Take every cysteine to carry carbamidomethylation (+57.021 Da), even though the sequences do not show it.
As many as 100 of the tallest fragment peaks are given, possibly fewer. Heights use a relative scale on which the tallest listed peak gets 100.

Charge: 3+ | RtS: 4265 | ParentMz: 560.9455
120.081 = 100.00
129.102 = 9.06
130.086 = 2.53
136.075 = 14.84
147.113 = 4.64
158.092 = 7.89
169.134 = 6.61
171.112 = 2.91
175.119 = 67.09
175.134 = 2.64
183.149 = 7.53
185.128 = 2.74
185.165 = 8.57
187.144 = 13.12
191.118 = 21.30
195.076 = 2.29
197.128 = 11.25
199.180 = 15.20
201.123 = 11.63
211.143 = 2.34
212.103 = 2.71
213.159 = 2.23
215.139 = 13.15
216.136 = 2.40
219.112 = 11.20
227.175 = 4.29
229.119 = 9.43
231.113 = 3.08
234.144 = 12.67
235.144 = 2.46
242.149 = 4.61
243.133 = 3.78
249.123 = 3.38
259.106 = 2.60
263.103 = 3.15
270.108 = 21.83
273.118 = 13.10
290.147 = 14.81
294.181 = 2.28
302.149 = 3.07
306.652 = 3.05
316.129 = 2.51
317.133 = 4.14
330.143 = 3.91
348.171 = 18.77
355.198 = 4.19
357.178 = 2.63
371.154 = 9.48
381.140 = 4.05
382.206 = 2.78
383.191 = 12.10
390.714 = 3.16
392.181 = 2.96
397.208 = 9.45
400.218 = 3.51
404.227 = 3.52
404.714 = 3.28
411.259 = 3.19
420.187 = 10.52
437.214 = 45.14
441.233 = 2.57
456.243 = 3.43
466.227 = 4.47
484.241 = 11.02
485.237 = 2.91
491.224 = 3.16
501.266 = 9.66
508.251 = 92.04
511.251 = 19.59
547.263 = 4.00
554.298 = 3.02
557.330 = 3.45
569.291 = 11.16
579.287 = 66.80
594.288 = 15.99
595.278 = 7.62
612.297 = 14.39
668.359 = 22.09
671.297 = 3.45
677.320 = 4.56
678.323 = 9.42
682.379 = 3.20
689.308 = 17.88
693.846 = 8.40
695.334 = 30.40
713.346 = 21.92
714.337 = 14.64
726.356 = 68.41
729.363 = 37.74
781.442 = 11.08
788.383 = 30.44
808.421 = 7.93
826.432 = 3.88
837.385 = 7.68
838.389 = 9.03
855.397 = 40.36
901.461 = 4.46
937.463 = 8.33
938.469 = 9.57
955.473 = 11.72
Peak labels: immonium F at 120.081, y1-17 at 158.092, a2 at 171.112, y1 at 175.119, TL-28 internal at 187.144, TL-18 internal at 197.128, DL-28 internal at 201.123, TL internal at 215.139, y3^2 at 219.112, DL internal at 229.119, LQ internal at 242.149, LE internal at 243.133, FD internal at 263.103, PGD internal at 270.108, y2-17 at 273.118, y2 at 290.147, DLQ internal at 357.178, b4 at 371.154, PGDL internal at 383.191, y3-17 at 420.187, y3 at 437.214, a5 at 456.243, b5-18 at 466.227, b5 at 484.241, b5 iso1 at 485.237, y4-17 at 491.224, y4 at 508.251, PGDLQ internal at 511.251, y5 at 579.287, b6-18 at 594.288, b6-17 at 595.278, b6 at 612.297, b7-18 at 695.334, b7 at 713.346, y6 at 726.356, b8-18 at 808.421, b8 at 826.432, y7-18 at 837.385, y7 at 855.397, b9-18 at 937.463, b9-18 iso1 at 938.469, b9 at 955.473
Putative IDs:
#1 TPGDLQTLEFAAFDR 99%
Modifications: none
Elemental formula: C75H113N19O25
Mass error: -0.5 ppm
Intensity explained: 66%
Source protein: Mycocerosic acid synthase-like polyketide synthase (pks5, O53901)
Organism: Mycobacterium tuberculosis
Neutral mass: 1679.815 Da

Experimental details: Derived from Mycobacterium tuberculosis TBR27. Conditions of this sample: material: inner membrane domain fraction; medium: Middlebrook 7H9 with OADC. The protein sample was treated with trypsin for digestion. The mass spectrometer was Q Exactive.